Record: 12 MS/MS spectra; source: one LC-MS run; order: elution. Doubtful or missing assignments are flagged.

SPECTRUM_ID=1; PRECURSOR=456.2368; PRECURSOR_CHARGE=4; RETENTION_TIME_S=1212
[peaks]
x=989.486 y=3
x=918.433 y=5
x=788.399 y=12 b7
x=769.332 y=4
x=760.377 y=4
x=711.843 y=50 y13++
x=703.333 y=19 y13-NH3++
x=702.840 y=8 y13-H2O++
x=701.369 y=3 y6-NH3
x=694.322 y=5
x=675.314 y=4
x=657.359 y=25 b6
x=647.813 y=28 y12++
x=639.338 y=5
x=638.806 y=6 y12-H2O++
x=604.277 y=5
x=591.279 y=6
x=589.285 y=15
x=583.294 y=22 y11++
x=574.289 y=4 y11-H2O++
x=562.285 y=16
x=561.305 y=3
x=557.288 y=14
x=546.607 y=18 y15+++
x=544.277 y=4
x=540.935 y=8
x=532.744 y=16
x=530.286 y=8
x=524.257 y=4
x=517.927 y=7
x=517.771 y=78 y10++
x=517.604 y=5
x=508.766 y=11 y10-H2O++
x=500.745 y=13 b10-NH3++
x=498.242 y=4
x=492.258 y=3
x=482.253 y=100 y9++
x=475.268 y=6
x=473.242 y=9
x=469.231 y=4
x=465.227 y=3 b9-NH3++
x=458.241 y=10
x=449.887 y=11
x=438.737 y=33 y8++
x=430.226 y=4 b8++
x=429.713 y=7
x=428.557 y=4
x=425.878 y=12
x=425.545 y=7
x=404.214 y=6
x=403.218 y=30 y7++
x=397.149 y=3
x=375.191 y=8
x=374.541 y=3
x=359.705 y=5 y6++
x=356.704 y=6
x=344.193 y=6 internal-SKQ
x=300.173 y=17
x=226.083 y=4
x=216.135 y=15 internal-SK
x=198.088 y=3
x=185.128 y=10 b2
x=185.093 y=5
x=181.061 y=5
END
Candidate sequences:
  ALSKQEMASASSSQR[+14.0157]GR[+14.0157] | fairly confident, 85%
Modified residues: methylation on R15 and methylation on R17

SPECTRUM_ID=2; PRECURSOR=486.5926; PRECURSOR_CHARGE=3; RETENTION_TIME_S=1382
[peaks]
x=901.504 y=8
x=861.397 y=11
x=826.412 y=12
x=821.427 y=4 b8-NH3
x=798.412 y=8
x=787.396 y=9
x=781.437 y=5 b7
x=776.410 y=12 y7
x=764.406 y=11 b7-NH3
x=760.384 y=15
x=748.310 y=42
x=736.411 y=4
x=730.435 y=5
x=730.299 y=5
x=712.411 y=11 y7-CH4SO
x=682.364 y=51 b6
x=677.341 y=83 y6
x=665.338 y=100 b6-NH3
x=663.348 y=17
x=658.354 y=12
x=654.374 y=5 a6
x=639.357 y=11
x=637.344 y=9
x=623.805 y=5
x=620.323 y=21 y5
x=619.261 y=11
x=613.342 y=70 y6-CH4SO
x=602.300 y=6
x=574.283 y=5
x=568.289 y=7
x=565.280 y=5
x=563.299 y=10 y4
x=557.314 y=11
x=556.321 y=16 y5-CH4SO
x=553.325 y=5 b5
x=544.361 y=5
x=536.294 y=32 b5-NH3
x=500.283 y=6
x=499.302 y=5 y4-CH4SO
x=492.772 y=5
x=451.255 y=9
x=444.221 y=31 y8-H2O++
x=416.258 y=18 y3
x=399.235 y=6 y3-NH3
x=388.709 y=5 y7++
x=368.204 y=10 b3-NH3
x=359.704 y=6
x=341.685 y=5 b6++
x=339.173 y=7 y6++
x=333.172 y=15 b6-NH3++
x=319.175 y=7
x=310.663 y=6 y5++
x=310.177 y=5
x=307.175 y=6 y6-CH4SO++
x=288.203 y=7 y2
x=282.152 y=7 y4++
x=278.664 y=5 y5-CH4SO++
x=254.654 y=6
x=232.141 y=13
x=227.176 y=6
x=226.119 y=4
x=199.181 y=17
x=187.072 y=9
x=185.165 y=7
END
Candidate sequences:
  R[+0.9840]ARPAEVGGM[+15.9949]QLR | fairly confident, 85%
Modified residues: citrullination on R1 and oxidation on M10
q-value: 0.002

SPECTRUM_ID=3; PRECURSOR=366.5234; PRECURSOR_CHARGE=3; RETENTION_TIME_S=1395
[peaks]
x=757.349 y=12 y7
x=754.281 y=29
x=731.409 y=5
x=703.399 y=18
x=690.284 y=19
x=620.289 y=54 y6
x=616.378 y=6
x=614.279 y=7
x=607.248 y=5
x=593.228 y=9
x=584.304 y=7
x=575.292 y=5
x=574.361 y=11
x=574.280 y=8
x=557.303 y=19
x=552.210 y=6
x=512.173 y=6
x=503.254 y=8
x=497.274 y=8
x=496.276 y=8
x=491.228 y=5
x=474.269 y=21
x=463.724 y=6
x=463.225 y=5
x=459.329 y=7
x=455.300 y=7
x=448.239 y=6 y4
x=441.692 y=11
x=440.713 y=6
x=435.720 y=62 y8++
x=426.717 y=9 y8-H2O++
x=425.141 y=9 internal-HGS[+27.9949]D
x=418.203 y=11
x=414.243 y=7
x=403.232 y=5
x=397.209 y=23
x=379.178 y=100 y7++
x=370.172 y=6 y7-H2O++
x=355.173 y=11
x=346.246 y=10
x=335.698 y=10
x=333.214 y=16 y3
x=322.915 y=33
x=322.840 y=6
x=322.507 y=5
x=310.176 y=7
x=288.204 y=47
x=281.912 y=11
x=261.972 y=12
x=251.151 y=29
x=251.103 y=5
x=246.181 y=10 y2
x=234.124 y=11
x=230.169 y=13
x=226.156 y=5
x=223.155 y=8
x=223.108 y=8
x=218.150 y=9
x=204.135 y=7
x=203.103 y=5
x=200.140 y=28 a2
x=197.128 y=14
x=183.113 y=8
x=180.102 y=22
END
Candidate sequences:
  NIIHGS[+27.9949]DSVK | fairly confident, 85%
Modified residues: formylation on S6
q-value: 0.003

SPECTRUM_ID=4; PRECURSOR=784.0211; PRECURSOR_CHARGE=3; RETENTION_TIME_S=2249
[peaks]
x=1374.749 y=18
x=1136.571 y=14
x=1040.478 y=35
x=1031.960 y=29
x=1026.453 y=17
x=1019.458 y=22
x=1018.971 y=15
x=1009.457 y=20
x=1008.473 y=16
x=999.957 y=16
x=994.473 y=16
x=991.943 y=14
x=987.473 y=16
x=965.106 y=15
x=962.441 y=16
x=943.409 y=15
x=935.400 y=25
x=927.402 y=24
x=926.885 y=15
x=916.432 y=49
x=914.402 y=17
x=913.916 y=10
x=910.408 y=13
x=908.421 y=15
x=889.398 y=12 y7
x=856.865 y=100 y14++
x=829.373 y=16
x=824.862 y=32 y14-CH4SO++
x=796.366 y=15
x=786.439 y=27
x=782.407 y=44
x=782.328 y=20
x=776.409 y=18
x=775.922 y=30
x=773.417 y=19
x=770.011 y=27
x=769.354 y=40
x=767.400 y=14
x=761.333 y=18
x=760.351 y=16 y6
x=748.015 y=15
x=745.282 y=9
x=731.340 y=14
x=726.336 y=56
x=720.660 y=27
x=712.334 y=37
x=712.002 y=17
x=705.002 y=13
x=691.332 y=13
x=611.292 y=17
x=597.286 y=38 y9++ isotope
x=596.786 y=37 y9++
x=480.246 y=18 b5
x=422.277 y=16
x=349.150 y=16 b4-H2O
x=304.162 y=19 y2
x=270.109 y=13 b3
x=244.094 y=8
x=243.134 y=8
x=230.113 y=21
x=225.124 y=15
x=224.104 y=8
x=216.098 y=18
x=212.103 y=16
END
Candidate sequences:
  DGPPLRGSNM[+15.9949]DFREPTEEER with an M+2 precursor | tentative, 45%
  DGPPLRGSN[+0.9840]M[+15.9949]DFREPTEEER with an M+1 precursor | doubtful, 35%

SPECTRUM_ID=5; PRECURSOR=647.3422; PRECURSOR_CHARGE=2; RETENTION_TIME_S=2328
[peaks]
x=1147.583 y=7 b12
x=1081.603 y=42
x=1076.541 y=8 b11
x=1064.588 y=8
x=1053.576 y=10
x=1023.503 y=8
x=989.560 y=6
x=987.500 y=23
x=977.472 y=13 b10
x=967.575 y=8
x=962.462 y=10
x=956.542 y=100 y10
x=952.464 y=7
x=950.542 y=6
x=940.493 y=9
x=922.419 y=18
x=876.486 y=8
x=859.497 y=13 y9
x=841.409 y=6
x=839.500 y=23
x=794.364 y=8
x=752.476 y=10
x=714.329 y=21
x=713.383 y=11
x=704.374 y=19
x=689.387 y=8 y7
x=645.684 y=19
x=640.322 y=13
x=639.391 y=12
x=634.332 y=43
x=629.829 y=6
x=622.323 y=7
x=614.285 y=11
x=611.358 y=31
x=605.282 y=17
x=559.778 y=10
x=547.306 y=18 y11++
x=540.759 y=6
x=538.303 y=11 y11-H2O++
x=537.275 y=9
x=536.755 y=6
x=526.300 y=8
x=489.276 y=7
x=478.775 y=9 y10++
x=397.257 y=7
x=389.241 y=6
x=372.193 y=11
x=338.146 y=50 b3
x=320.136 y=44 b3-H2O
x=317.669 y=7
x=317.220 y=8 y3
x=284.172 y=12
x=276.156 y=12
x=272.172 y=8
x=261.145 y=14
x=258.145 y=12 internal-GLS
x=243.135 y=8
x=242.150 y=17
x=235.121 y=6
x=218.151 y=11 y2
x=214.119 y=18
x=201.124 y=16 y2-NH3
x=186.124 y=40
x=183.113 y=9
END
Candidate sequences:
  GE[+14.0157]HPGLSIGDVAK | fairly confident, 90%
Modified residues: methylation on E2
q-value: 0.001

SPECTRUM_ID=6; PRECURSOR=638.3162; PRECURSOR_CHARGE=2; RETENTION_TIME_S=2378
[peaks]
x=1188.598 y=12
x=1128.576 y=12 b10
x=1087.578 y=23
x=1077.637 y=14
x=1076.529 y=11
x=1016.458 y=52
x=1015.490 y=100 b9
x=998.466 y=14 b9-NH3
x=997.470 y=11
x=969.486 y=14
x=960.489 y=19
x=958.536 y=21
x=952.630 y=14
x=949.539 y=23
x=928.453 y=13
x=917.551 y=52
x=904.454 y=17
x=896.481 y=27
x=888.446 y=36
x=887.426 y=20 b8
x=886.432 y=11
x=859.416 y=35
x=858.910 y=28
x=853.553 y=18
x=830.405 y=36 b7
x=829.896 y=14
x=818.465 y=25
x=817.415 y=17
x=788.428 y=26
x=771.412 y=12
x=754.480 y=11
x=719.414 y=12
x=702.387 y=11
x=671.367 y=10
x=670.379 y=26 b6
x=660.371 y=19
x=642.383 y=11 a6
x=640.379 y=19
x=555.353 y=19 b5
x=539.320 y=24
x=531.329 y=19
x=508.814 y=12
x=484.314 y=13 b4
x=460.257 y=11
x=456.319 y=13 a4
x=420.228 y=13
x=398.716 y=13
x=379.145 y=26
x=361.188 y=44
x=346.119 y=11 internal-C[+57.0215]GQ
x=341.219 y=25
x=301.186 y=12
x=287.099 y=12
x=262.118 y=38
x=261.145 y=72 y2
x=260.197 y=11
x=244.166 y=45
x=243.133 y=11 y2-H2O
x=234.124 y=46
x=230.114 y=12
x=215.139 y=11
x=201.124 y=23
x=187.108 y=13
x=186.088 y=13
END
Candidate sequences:
  KIT[+27.9949]IADC[+57.0215]GQLE | leaning, 70%
  [+27.9949]-KITIADC[+57.0215]GQLE | doubtful, 10%

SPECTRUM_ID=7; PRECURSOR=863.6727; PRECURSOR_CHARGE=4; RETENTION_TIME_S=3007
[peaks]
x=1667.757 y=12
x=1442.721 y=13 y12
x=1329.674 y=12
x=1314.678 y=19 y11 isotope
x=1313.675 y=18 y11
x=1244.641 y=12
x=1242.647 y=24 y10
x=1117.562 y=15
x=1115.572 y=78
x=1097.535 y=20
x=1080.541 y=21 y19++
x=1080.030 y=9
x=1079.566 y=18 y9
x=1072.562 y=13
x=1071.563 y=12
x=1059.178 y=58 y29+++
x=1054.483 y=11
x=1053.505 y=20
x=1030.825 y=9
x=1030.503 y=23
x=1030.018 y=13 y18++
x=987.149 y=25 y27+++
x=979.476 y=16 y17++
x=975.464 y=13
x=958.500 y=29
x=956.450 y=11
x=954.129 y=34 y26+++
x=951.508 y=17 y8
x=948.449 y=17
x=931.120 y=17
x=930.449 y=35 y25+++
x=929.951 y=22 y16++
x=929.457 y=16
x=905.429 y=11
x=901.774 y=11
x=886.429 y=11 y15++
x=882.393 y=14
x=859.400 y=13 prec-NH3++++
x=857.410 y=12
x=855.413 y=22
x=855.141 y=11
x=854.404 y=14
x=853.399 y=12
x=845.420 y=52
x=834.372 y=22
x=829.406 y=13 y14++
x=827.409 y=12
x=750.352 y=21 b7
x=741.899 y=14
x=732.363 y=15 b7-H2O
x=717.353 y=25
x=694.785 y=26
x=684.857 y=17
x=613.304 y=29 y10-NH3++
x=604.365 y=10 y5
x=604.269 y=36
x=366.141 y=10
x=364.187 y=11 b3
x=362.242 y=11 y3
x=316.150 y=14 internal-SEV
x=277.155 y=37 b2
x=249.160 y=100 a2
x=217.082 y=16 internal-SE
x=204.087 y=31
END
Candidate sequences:
  YLSEVASGDNKQTTVSNSQQ[+0.9840]AYQEAFEISKK | fairly confident, 85%
  YLSEVASGDNKQTTVSNSQ[+0.9840]QAYQEAFEISKK | doubtful, 10%
Modified residues: deamidation on Q20
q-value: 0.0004

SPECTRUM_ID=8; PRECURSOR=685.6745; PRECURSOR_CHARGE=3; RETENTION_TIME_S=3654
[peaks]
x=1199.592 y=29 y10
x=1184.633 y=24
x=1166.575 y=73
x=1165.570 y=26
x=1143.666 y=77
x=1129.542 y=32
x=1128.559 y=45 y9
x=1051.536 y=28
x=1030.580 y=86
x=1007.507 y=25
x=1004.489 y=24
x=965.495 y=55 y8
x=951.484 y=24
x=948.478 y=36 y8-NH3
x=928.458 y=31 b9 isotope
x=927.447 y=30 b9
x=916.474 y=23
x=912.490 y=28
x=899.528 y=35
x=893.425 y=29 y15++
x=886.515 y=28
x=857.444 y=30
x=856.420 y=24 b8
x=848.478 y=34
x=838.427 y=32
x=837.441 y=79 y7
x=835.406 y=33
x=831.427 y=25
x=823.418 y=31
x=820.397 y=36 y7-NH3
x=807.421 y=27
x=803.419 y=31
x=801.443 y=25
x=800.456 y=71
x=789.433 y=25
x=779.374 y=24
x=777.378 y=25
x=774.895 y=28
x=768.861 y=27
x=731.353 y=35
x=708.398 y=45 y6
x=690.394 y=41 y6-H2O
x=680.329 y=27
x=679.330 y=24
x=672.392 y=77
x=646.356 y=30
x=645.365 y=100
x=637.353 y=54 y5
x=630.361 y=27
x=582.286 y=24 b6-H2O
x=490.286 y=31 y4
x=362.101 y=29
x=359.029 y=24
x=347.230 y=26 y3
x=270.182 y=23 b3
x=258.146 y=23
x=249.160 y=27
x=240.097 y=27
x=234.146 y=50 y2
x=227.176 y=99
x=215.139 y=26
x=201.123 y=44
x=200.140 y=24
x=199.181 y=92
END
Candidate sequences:
  GIVDQSQQAYQEAFE[+14.0157]ISK | fairly confident, 90%
Modified residues: methylation on E15
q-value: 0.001

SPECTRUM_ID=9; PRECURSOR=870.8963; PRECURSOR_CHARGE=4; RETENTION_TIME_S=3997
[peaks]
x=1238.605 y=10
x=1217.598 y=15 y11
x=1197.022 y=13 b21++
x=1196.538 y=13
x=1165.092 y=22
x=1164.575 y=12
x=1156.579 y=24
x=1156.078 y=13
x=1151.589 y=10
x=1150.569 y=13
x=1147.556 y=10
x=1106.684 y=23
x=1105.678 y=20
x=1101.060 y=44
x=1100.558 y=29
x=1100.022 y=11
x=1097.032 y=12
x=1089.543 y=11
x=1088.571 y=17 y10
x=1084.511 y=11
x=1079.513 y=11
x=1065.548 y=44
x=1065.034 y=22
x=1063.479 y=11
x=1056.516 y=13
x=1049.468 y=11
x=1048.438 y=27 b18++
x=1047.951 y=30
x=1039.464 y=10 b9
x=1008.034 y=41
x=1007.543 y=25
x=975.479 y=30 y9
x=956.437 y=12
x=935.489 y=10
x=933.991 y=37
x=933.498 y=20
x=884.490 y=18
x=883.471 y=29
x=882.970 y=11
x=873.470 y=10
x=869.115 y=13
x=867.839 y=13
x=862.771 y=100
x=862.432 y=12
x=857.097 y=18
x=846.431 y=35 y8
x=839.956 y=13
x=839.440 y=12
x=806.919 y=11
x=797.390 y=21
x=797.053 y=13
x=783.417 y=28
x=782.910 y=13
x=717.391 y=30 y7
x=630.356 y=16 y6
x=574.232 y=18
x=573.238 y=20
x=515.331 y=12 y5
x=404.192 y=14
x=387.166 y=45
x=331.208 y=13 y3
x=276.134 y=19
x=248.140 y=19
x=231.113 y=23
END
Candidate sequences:
  ITFPGC[+57.0215]FTN[+0.9840]TC[+57.0215]C[+57.0215]SHPLSNPAELEESDALGVR | tentative, 45%
  ITFPGC[+57.0215]FTNTC[+57.0215]C[+57.0215]SHPLSNPAELEESDALGVR with an M+1 precursor | doubtful, 25%
  ITFPGC[+57.0215]FTNTC[+57.0215]C[+57.0215]SHPLSN[+0.9840]PAELEESDALGVR | doubtful, 15%

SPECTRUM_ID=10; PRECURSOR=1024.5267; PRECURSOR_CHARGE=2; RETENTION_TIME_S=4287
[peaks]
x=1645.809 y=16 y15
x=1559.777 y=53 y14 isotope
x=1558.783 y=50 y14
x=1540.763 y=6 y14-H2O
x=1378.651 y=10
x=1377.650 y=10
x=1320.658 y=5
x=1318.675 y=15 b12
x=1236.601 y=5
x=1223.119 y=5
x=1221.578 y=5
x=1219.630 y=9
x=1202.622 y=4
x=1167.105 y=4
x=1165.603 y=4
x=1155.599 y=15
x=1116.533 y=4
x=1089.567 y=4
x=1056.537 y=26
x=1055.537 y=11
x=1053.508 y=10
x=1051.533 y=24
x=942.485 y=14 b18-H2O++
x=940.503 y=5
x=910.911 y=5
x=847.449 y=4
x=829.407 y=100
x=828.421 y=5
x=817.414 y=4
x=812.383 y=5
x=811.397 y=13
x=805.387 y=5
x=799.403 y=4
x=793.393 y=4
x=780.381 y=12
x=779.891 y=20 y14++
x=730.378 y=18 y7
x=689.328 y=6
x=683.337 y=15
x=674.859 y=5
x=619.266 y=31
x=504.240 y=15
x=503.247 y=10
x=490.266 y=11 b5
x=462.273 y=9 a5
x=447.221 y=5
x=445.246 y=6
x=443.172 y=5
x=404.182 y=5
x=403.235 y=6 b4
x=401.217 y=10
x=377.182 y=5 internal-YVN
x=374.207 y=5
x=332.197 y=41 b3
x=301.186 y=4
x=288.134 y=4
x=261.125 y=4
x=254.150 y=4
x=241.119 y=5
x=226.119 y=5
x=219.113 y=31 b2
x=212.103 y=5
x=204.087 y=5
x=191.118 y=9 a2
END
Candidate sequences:
  AFLASPEYVNLP[+15.9949]INGNGKQ | doubtful, 20%
  AFLASP[+15.9949]EYVNLPINGNGKQ | doubtful, 20%

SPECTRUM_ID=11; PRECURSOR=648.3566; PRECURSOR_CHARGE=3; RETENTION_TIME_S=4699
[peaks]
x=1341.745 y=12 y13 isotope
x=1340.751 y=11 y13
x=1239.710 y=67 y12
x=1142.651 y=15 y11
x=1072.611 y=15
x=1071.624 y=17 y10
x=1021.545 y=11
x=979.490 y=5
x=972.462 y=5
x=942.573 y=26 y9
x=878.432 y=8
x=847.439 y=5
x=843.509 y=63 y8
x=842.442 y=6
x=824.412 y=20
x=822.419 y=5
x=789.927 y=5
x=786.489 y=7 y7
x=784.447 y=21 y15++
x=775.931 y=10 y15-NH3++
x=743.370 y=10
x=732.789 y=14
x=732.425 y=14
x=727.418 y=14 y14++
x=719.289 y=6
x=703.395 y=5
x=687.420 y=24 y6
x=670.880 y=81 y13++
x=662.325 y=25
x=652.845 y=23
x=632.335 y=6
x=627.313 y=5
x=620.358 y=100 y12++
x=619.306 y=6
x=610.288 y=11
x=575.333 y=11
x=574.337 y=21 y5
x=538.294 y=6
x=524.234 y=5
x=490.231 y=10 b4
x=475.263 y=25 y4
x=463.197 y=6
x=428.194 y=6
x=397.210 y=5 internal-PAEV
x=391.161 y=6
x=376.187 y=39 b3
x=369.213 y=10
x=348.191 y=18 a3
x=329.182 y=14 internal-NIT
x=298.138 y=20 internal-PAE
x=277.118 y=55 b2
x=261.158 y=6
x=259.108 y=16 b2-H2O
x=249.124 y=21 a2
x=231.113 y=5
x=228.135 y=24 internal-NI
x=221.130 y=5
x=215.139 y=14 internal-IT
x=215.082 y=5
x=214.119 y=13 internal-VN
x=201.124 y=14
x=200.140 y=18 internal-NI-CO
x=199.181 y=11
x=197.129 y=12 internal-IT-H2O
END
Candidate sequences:
  [+27.9949]-TFVNITPAEVGVLVGKDR | leaning, 70%
  T[+27.9949]FVNITPAEVGVLVGKDR | doubtful, 15%

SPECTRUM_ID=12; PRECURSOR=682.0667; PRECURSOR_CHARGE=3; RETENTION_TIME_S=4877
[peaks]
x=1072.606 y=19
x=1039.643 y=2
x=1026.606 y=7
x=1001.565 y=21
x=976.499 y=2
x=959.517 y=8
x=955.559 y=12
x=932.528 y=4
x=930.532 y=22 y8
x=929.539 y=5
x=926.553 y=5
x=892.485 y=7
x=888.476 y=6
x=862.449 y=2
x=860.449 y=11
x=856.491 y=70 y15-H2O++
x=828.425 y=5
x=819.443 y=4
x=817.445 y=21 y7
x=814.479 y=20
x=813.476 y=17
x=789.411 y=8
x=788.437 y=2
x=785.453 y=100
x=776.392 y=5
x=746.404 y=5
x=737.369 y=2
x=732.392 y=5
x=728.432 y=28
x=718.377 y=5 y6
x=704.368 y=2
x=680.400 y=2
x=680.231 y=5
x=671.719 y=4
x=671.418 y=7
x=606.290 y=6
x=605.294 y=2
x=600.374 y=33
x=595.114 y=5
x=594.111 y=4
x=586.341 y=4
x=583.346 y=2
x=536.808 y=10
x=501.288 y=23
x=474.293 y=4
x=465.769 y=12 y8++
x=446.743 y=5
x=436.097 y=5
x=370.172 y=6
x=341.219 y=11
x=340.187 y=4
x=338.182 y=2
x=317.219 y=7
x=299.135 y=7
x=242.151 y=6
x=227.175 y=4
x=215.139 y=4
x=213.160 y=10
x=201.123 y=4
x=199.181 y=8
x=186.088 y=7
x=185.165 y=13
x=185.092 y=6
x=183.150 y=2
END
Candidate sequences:
  VKSAFLLQNLLVGHPE[+14.0157]HK | doubtful, 35%

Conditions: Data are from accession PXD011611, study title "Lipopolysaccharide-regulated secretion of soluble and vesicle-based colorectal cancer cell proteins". The specimen is from Homo sapiens. Proteolytic enzyme: trypsin. Instrument: Q Exactive (fragmentation by HCD).